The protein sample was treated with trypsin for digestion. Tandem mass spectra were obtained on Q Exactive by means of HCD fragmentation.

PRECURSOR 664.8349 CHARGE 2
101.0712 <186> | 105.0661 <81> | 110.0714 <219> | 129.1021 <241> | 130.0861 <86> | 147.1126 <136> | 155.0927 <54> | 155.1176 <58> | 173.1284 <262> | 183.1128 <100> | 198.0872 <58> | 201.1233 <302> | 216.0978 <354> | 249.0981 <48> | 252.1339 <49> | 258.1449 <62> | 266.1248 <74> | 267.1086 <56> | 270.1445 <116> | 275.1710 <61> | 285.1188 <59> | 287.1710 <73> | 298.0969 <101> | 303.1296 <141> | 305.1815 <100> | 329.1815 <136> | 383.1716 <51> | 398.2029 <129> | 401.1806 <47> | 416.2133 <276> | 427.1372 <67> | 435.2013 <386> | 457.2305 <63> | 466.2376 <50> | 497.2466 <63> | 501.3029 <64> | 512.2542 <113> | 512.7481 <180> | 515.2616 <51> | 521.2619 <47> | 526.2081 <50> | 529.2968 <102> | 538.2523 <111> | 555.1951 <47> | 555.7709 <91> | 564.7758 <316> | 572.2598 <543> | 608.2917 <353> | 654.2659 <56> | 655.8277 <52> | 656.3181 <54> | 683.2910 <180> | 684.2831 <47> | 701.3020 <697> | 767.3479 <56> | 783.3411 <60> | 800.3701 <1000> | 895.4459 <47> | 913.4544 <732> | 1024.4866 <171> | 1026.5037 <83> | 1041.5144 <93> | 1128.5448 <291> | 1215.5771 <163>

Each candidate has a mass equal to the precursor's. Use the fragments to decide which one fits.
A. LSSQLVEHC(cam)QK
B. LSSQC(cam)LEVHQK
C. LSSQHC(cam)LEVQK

Candidate A. In terms of matched b and y ions, the counts are 17 for A, 12 for B and 12 for C.

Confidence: 99%
Interpreted peaks: 147.1126 is y1, 275.1710 is y2, 435.2013 is y3, 572.2598 is y4, 701.3020 is y5, 800.3701 is y6, 913.4544 is y7, 457.2305 is y7^2, 1041.5144 is y8, 521.2619 is y8^2, 1128.5448 is y9, 564.7758 is y9^2, 1215.5771 is y10, 608.2917 is y10^2, 201.1233 is b2, 416.2133 is b4, 529.2968 is b5, 129.1021 is y1-18, 130.0861 is y1-17, 258.1449 is y2-17, 683.2910 is y5-18, 783.3411 is y6-17, 895.4459 is y7-18, 1024.4866 is y8-17, 512.2542 is y8-18^2, 512.7481 is y8-17^2, 555.7709 is y9-18^2, 183.1128 is b2-18, 270.1445 is b3-18, 398.2029 is b4-18, 173.1284 is a2, 501.3029 is a5, 655.8277 is prec-18^2, 656.3181 is prec-17^2, 198.0872 is internal SQ-18, 216.0978 is internal SQ, 249.0981 is internal EH-18, 267.1086 is internal EH, 285.1188 is internal SSQ-18, 298.0969 is internal HC(cam), 303.1296 is internal SSQ, 329.1815 is internal SQL, 427.1372 is internal EHC(cam), 526.2081 is internal VEHC(cam), 555.1951 is internal EHC(cam)Q, 101.0712 is imm(Q), 110.0714 is imm(H)